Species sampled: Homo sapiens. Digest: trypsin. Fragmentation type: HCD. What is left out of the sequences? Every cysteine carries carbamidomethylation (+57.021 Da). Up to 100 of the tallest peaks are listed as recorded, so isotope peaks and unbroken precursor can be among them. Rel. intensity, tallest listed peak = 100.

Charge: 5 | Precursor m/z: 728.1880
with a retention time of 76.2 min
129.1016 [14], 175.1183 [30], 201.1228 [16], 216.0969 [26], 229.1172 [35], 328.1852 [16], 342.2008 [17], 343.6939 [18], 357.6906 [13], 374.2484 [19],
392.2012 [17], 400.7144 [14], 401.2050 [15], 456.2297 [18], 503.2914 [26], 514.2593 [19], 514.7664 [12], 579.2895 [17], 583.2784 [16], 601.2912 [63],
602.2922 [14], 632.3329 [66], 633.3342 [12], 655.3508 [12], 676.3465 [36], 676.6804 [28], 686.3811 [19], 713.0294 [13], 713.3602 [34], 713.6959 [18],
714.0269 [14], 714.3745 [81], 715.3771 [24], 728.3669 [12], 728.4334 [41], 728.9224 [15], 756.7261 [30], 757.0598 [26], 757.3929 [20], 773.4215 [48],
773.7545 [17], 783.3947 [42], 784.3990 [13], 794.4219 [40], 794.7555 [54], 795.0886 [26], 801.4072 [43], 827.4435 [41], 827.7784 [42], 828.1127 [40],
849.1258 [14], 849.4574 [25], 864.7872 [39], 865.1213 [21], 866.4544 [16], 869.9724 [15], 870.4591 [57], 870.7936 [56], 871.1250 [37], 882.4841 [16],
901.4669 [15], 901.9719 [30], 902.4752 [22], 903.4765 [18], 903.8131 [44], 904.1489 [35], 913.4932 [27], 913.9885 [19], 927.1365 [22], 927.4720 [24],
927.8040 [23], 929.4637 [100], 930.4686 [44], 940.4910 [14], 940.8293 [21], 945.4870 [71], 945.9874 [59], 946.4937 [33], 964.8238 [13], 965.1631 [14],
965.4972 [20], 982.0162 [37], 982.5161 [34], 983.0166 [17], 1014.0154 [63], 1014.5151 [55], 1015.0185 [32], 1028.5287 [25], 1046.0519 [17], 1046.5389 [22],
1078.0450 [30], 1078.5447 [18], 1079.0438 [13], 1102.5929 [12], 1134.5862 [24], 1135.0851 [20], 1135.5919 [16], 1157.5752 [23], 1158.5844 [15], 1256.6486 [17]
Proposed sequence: ERVESLSQVEVILQHSAADIARAEM[+15.9949]LLEEAKR
Conf.: firm
Mods: oxidation on M25
Precursor error: +2.6 ppm
Backbone bonds with an ion: 22 of 31
Source protein: Laminin subunit beta-1 (LAMB1, P07942)
Position in protein: 1549-1580
Protein's organism: Homo sapiens
Peak annotations:
y(1): 175.12
y(3): 374.25
y(4): 503.29
y(5): 632.33
y(9): 1134.59
y(13)²⁺: 773.42
y(15)²⁺: 866.45
y(16)²⁺: 901.97
y(17)²⁺: 945.49
y(18)²⁺: 1014.02
y(18)³⁺: 676.35
y(19)²⁺: 1078.05
y(20)³⁺: 756.73
y(21)³⁺: 794.42
y(22)³⁺: 827.44
y(23)³⁺: 870.46
b(4): 514.26
b(5): 601.29
b(6): 714.37
b(6)²⁺: 357.69
b(7): 801.41
b(7)²⁺: 401.21
b(8): 929.46
b(9): 1028.53
b(10): 1157.58
b(10)²⁺: 579.29
b(11): 1256.65
b(19)²⁺: 1046.54
b(25)³⁺: 927.14
b(26)³⁺: 964.82
y(16)-CH4SO²⁺: 869.97
y(17)-CH4SO²⁺: 913.49
y(18)-CH4SO²⁺: 982.02
y(19)-CH4SO²⁺: 1046.05
b(5)-H2O: 583.28
b(7)-H2O: 783.39
b(7)-H2O²⁺: 392.20
b(8)-H2O²⁺: 456.23
a(6): 686.38
a(8): 901.47
int(SL): 201.12
int(SQ): 216.10
int(VE): 229.12
int(VEV): 328.19
int(EVI): 342.20
b(5) 13C: 602.29
y(5) 13C: 633.33
y(18)³⁺ 13C: 676.68
b(6) 13C: 715.38
y(20)³⁺ 13C: 757.06
y(20)³⁺ 13C2: 757.39
b(7)-H2O 13C: 784.40
y(21)³⁺ 13C: 794.76
y(21)³⁺ 13C2: 795.09
y(22)³⁺ 13C: 827.78
y(22)³⁺ 13C2: 828.11
y(23)³⁺ 13C: 870.79
y(23)³⁺ 13C2: 871.13
y(16)²⁺ 13C: 902.48
y(17)-CH4SO²⁺ 13C: 913.99
b(25)³⁺ 13C: 927.47
b(25)³⁺ 13C2: 927.80
b(8) 13C: 930.47
y(17)²⁺ 13C: 945.99
y(17)²⁺ 13C2: 946.49
b(26)³⁺ 13C: 965.16
b(26)³⁺ 13C2: 965.50
y(18)-CH4SO²⁺ 13C: 982.52
y(18)-CH4SO²⁺ 13C2: 983.02
y(18)²⁺ 13C: 1014.52
y(18)²⁺ 13C2: 1015.02
y(19)²⁺ 13C: 1078.54
y(19)²⁺ 13C2: 1079.04
y(9) 13C: 1135.59
b(10) 13C: 1158.58